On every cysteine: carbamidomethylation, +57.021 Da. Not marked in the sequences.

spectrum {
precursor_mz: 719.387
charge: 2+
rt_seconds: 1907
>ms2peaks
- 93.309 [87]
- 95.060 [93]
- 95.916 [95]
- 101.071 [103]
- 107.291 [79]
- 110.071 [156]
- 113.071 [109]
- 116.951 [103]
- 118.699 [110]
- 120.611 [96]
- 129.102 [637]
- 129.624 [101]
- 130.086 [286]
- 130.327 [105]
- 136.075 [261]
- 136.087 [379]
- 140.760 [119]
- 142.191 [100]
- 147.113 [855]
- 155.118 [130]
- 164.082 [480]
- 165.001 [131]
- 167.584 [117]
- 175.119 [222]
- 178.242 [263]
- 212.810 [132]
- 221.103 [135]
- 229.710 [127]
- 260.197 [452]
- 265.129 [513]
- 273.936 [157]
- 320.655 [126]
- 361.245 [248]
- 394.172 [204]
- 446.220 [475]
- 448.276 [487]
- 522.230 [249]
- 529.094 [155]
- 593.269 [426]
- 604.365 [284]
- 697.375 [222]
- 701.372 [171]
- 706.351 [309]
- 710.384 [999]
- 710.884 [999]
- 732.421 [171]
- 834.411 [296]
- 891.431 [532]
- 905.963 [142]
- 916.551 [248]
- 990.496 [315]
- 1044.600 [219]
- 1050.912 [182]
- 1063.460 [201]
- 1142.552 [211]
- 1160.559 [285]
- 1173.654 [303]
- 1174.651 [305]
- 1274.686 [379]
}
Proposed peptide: [+26.0157]-HTEQALQGVSTLK
Match probability: 0.75
Next best: none close
Peak labels: {"y1": 147.11, "y2": 260.20, "y3": 361.25, "y4": 448.28, "y6": 604.37, "y7": 732.42, "y9": 916.55, "y10": 1044.60, "y11": 1173.65, "y12": 1274.69, "b1": 164.08, "b2": 265.13, "b3": 394.17, "b4": 522.23, "b5": 593.27, "b6": 706.35, "b7": 834.41, "b8": 891.43, "b8++": 446.22, "b9": 990.50, "y1-H2O": 129.10, "y1-NH3": 130.09, "b11-H2O": 1160.56, "a1": 136.09, "precursor-H2O++": 710.38, "imm(Q)": 101.07, "imm(H)": 110.07, "precursor-H2O++ isotope": 710.88, "y11 isotope": 1174.65}

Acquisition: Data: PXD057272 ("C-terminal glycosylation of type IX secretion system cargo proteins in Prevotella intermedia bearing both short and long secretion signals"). The sample derives from Prevotella intermedia ATCC 25611 = DSM 20706. Enzymatic digestion was performed using trypsin. Note that the instrument was Orbitrap Fusion Lumos.